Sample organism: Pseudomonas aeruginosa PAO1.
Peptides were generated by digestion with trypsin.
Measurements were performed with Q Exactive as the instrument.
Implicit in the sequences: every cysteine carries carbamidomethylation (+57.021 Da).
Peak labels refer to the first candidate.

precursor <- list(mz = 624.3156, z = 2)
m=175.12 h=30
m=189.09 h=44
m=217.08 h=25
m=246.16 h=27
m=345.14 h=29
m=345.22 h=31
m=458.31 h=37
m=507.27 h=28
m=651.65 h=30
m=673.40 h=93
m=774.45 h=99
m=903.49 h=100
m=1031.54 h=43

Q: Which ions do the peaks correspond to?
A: 175.12 y1+; 246.16 y2+; 345.22 y3+; 458.31 y4+; 673.40 y6+; 774.45 y7+; 903.49 y8+; 1031.54 y9+; 217.08 b2+; 345.14 b3+; 507.27 y9-H2O++; 189.09 a2+

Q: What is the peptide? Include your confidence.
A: SEQETSQLVAR
Confidence in the match: 99%

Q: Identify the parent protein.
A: Type III pantothenate kinase (coaX, Q9HWC1), residues 57 to 67.

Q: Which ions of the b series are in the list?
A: b2 and b3.

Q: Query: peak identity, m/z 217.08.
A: The ion observed at m/z 217.08 is b2+. It represents the first 2 residues (SE), charge 1+.